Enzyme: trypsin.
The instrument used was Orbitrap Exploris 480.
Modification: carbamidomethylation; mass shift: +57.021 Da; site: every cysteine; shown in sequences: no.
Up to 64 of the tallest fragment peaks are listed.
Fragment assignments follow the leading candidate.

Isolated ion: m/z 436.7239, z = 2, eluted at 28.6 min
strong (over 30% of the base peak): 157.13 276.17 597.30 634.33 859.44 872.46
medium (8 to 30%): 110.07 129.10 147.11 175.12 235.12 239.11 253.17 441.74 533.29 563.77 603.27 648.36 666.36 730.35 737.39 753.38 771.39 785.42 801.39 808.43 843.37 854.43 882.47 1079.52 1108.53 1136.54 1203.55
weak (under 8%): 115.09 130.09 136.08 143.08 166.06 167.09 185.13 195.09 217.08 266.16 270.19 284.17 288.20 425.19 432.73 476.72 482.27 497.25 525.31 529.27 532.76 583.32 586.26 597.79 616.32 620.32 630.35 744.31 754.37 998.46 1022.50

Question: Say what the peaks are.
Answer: 634.33 = y5+; 110.07 = imm(H); 239.11 = b2+; 753.38 = y6-H2O+; 771.39 = y6+; 533.29 = y4+; 175.12 = y1+; 616.32 = y5-H2O+

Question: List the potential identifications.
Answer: THTMVQR
Assignment confidence: 90%

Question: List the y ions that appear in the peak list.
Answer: y1, y4, y5 and y6.